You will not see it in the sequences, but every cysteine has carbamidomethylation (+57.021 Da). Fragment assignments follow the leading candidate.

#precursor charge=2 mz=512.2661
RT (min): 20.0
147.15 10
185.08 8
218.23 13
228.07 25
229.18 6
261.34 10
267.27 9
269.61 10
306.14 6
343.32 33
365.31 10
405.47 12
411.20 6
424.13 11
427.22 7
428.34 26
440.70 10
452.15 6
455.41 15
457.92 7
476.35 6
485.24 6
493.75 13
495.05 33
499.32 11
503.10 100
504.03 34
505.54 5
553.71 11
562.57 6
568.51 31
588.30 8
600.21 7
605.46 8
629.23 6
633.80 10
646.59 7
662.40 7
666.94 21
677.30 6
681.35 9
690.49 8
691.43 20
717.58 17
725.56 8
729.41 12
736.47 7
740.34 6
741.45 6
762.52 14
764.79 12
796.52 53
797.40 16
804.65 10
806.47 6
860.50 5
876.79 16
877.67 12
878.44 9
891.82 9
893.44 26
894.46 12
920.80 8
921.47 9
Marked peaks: 147.15 (y1) | 568.51 (y5) | 681.35 (y6) | 796.52 (y7) | 343.32 (b3) | 860.50 (b8-NH3) | 736.47 (a7) | 228.07 (y4++ or b2) | 503.10 (parent-H2O++) | 797.40 (y7 13C)
Possible sequences:
1. INDLNGHLQ: confident
Molecular formula: C43H70N14O15
Cleavages seen: 4 of 8
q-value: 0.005
Observed mass: 1022.518 Da

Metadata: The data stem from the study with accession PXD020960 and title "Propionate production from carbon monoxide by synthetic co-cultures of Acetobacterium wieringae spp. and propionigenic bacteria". The study's record names Acetobacterium wieringae and Anaerotignum neopropionicum DSM 3847. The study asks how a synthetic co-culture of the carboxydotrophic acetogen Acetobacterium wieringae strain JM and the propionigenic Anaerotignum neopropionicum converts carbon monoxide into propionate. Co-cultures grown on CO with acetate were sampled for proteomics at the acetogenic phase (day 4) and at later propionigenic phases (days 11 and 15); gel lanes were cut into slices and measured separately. Conditions of this sample: strain: Acetobacterium wieringae strain JM + Anaerotignum neopropionicum DSM 3847; material: cell pellet; treatment: carbon monoxide with 20 mM acetate; medium: basal medium with 1 mM formate, 0.1 g/L yeast extract, 20 mM acetate, CO/N2/CO2 (50:30:20) headspace; time: day 15; extract: SDS lysate, in-gel trypsin digest; fraction: gel slice 4. The sample was digested using trypsin. For these measurements the instrument was LTQ Orbitrap and fragmentation was done by CID. Expect fragment mass errors of up to 0.5 m/z.